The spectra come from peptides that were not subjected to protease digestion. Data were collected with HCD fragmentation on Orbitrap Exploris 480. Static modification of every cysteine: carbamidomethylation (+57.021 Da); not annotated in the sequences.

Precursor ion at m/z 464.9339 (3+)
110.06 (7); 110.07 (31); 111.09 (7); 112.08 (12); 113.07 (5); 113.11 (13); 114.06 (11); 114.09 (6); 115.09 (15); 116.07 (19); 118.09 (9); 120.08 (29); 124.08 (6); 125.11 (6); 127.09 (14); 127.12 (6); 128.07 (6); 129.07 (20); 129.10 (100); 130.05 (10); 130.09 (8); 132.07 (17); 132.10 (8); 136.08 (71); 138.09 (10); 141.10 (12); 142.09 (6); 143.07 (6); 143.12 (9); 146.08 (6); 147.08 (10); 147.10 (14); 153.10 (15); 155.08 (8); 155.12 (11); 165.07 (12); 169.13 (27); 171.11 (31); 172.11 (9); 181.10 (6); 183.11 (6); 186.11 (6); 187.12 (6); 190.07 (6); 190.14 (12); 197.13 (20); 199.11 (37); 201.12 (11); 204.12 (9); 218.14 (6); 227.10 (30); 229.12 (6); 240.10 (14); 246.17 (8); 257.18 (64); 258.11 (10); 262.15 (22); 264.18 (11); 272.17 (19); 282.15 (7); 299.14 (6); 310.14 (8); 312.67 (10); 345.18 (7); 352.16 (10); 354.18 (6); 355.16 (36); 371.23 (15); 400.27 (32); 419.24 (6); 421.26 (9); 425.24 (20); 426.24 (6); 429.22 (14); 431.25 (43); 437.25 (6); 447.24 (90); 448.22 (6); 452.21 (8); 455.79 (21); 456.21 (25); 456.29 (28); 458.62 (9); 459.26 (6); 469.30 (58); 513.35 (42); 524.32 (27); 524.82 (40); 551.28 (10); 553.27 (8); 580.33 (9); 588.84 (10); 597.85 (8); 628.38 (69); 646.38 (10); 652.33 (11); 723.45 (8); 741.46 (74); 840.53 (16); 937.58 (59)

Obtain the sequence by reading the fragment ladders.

For precursor m/z 464.9339 and charge 3+: neutral mass 1391.780 Da.

y ladder, read from the C-terminal end, beginning with water plus a proton (19.018):
y1 116.07: +97.05 = P
y2 272.17: +156.10 = R
y3 400.27: +128.10 = K
y4 513.35: +113.08 = L/I
y5 628.38: +115.03 = D
y6 741.46: +113.08 = L/I
y7 840.53: +99.07 = V
y8 937.58: +97.05 = P
Spacing between the final y ion and MH+: 455.21 = an unresolved gap

Beginning at a proton (1.007), read the b ions from the N-terminus:
b2 199.11: +198.10 = a mass that would fit P + T
b4 456.21: +257.10 = a mass that would fit A + W, or C(+57.02) + P, or E + Q
b5 553.27: +97.06 = P
b6 652.33: +99.06 = V

So far the sequence reads [198.10 Da][257.10 Da]PVLDLKRP, with masses in place of the unread parts. I and L are not distinguished.

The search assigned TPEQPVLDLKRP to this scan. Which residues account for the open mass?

- TP: calculated 198.100, observed 198.10
- EQ: calculated 257.101, observed 257.10
Whole peptide: calculated 1391.777 Da, measured 1391.780.

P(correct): 99%
Matched peaks:
mz,ion
116.07,y1
171.11,a2
181.10,b2-H2O
199.11,b2
257.18,y4^2+
272.17,y2
310.14,b3-H2O
355.16,internal PEQ
371.23,y6^2+
400.27,y3
425.24,internal PVLD
431.25,y11^3+
452.21,internal PEQP
456.21,b4
459.26,precursor-NH3^3+
469.30,y8^2+
513.35,y4
524.32,y9-H2O^2+
524.82,y9-NH3^2+
551.28,internal PEQPV
553.27,b5
588.84,y10-H2O^2+
597.85,y10^2+
628.38,y5
646.38,y11^2+
652.33,b6
723.45,y6-H2O
741.46,y6
840.53,y7
937.58,y8